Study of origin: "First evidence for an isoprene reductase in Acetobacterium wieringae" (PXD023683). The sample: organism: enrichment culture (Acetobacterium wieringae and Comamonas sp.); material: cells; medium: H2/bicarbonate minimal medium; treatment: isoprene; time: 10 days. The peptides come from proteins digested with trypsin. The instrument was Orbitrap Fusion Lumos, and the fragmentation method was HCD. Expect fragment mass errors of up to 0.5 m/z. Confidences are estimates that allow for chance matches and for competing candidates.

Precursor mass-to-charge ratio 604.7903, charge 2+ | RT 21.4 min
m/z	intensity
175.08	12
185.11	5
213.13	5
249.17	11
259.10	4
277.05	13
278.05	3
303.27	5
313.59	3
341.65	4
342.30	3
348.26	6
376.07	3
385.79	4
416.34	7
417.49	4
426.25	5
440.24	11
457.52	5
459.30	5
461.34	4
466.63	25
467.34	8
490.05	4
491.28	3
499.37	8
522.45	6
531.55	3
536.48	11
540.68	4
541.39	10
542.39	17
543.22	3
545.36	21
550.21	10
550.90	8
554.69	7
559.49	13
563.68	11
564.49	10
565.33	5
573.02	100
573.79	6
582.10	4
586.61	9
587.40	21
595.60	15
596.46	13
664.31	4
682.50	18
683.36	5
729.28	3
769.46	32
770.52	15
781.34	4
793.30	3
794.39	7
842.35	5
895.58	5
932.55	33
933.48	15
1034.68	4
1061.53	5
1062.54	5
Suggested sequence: M(ox)EYSHEIKR
Conf.: 99%
Modifications: oxidation on M1
Elemental formula: C51H81N15O17S
Calculated mass: 1207.5656 Da
Precursor mass error: +0.4 ppm
Share of listed intensity explained: 40%
Bond coverage: 8 of 8
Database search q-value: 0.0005
Ion assignments: 175.08 = y1, 249.17 = a2, 259.10 = b2-H2O, 277.05 = b2, 303.27 = y2, 416.34 = y3, 440.24 = b3, 466.63 = y7++, 545.36 = y4, 595.60 = parent-H2O++, 664.31 = b5, 682.50 = y5, 683.36 = y5 iso1, 769.46 = y6, 770.52 = y6 iso1, 793.30 = b6, 932.55 = y7, 933.48 = y7 iso1, 1034.68 = b8, 1061.53 = y8